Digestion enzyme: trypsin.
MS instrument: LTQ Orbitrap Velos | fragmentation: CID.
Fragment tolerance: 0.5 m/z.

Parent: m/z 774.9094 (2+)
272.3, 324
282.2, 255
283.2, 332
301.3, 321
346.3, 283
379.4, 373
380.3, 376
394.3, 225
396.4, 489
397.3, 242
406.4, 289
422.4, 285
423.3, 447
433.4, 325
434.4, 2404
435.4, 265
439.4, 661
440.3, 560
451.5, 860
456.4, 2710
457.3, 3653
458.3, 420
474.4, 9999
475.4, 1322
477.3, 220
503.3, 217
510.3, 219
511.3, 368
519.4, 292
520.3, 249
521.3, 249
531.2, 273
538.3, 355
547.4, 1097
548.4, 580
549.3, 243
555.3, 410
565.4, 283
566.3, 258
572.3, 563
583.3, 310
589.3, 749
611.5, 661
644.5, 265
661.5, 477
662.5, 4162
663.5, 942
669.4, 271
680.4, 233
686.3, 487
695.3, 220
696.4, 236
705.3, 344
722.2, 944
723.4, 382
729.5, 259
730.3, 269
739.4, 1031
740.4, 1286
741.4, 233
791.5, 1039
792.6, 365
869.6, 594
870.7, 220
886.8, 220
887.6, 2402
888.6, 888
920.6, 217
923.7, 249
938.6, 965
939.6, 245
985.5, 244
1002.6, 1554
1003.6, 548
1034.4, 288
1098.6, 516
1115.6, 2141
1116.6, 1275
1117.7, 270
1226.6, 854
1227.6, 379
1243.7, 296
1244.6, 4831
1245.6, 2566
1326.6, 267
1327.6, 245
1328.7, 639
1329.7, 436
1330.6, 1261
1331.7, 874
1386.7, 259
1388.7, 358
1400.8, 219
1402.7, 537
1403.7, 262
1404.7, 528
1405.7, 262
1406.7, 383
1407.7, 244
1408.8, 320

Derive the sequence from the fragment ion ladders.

The precursor ion (m/z 774.9094, charge 2+) has a neutral mass of 1547.804 Da.

y ladder as read from the C-terminus, with water plus a proton (19.018) as the base:
y1 451.5: +432.5 = K(+304.21)
y2 611.5: +160.0 = C(+57.02)
y4 887.6: +276.1 = a gap, perhaps E + F, or E + M(+15.99), or L/I + Y
y5 1002.6: +115.0 = D
y6 1115.6: +113.0 = L/I
The last y ion falls 433.2 short of MH+, which corresponds to E with the terminal +304.21

b-ion series, N-terminus onward, starting at 1.007 (a proton):
b1 434.4: +433.4 = E with the terminal +304.21
b2 547.4: +113.0 = L/I
b3 662.5: +115.1 = D
b4 791.5: +129.0 = E
b5 938.6: +147.1 = F
From the last b ion to the whole peptide (MH+, less water): 592.2 = a gap, perhaps C(+57.02) + K(+304.21)

Calculated mass 1547.812 Da; matched peptide [iTRAQ8plex]-EIDEFC[Carbamidomethyl]K[iTRAQ8plex]. Caveat: nothing in these steps tells L from I.

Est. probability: 0.99
Ion assignments:
451.5	y1+
611.5	y2+
887.6	y4+
1002.6	y5+
1115.6	y6+
434.4	b1+
547.4	b2+
662.5	b3+
791.5	b4+
938.6	b5+
433.4	y1-H2O+
740.4	y3-H2O+
869.6	y4-H2O+
644.5	b3-H2O+
920.6	b5-H2O+
406.4	a1+
519.4	a2+
435.4	b1+ M+1
663.5	b3+ M+1
741.4	y3-H2O+ M+1
792.6	b4+ M+1
870.7	y4-H2O+ M+1
888.6	y4+ M+1
939.6	b5+ M+1
1003.6	y5+ M+1
1116.6	y6+ M+1